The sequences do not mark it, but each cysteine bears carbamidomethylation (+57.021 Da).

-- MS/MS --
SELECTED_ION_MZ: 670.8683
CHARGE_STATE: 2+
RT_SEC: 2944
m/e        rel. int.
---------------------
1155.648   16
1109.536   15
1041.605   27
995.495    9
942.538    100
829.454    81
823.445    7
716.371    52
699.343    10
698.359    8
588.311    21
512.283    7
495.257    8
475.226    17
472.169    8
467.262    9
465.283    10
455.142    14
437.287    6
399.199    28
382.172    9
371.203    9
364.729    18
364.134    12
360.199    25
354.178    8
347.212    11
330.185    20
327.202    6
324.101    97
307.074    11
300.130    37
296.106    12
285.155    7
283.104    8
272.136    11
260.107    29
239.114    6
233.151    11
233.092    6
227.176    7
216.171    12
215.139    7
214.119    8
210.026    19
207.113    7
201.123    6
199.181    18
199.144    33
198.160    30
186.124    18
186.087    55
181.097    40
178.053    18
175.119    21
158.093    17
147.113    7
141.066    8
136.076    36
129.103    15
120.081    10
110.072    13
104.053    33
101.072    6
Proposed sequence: NANVILQIDNAR
Certainty: uncertain, 50%
Next best: NANVLLQIDNAR - uncertain, 50%
The sequence fits with Ile and with Leu.
Peak annotations, assuming the first:
m/z 101.072: imm. Q
m/z 158.093: a2
m/z 175.119: y1
m/z 186.087: b2
m/z 186.124: int(NV-CO)
m/z 199.181: int(IL-CO)
m/z 214.119: int(NV)
m/z 227.176: int(IL)
m/z 272.136: a3
m/z 283.104: b3-NH3
m/z 285.155: int(ANV)
m/z 300.130: b3
m/z 327.202: int(NVI)
m/z 360.199: y3
m/z 371.203: a4
m/z 382.172: b4-NH3
m/z 399.199: b4
m/z 475.226: y4
m/z 495.257: b5-NH3
m/z 512.283: b5
m/z 588.311: y5
m/z 698.359: y6-H2O
m/z 699.343: y6-NH3
m/z 716.371: y6
m/z 829.454: y7
m/z 942.538: y8
m/z 1041.605: y9
m/z 1155.648: y10

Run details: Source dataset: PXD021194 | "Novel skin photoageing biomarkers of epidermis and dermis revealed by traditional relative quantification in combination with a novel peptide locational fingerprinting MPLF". Source organism: Homo sapiens. The study asks how chronic sun exposure (photoageing) changes the proteome of human skin epidermis and dermis. Full-thickness biopsies from photoexposed forearm and photoprotected buttock of aged healthy volunteers were separated into epidermis and dermis. The samples were analysed by label-free proteomics using MS1 abundance and peptide location fingerprinting. Proteins were digested with trypsin. Instrument used: Q Exactive. Fragmentation used: HCD.